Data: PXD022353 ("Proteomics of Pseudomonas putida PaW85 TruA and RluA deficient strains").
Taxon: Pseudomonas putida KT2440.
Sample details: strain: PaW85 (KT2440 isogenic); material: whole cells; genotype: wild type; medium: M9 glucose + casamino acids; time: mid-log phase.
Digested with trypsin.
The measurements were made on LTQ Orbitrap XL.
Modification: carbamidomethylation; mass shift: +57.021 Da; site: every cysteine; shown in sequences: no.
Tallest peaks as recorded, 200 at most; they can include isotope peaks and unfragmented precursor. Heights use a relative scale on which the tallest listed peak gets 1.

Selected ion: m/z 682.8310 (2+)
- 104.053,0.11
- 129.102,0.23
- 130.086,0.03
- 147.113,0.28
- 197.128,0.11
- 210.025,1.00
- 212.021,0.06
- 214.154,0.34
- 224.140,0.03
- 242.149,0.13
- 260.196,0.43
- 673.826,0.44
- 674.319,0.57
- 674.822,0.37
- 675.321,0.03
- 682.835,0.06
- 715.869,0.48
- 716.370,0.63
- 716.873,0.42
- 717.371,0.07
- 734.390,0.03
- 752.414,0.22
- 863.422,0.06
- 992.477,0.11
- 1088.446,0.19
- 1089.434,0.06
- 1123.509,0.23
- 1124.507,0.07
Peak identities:
147.11 y1 +K
260.20 y2 +I
734.39 y6
863.42 y7 +E
992.48 y8 +E
1123.51 y9 +M
242.15 b2 +QL
129.10 y1-H2O
130.09 y1-NH3
716.37 y6-H2O
224.14 b2-H2O
1088.45 b9-NH3
214.15 a2
673.83 precursor-H2O++
674.32 precursor-NH3++
682.84 precursor++
104.05 M immonium
674.82 precursor-NH3++ isotope
675.32 precursor-NH3++ 2nd isotope
717.37 y6-H2O isotope
1124.51 y9 isotope
Top candidate: QLMEECAKDIK
Probability correct: 99%
Alternatives: none
PTMs: only the fixed ones
Molecular formula: C56H97N15O20S2
Monoisotopic mass: 1363.6476 Da
Cleavages seen: 6 of 10
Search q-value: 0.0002
Protein match: Glutarate-semialdehyde dehydrogenase (davD, Q88RC0)